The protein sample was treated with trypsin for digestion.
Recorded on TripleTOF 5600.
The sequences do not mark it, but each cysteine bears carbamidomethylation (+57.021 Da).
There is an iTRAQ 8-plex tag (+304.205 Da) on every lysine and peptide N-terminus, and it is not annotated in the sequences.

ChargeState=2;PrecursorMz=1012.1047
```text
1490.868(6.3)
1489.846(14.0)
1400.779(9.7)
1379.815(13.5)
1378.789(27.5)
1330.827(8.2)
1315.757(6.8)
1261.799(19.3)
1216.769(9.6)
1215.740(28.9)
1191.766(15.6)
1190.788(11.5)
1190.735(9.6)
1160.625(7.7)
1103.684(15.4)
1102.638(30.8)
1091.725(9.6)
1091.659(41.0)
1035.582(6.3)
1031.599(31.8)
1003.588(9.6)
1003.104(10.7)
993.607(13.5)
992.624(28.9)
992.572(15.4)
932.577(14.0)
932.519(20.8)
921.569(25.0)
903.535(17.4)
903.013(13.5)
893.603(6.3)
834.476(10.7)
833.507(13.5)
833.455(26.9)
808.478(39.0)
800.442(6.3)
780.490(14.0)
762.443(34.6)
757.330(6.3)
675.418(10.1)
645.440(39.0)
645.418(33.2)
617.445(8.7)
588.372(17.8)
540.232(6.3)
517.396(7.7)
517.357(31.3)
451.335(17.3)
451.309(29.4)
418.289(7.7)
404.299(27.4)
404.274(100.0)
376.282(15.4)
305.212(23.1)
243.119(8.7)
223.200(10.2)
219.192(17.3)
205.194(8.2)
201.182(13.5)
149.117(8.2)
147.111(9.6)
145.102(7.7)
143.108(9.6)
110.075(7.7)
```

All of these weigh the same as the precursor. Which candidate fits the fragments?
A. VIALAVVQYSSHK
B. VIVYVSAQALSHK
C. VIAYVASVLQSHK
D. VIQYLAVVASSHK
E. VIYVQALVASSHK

D, which is VIQYLAVVASSHK.

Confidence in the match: confident, 99%
Assigned peaks:
m/z 404.274: b1
m/z 1091.659: b7
m/z 808.478: b4
m/z 762.443: y4
m/z 645.418: b3
m/z 1031.599: y7
m/z 517.357: b2
m/z 1102.638: y8
m/z 451.309: y1
m/z 992.624: b6
m/z 1215.740: y9
m/z 1378.789: y10
m/z 833.455: y5
m/z 921.569: b5
m/z 305.212: cleaved tag
m/z 1261.799: b9
m/z 588.372: y2
m/z 903.535: b5-H2O
m/z 376.282: a1
m/z 780.490: a4
m/z 1489.846: y11-NH3
m/z 1003.104: p-H2O++
m/z 675.418: y3
m/z 1003.588: p-NH3++
m/z 1190.735: b8
m/z 1330.827: b10-H2O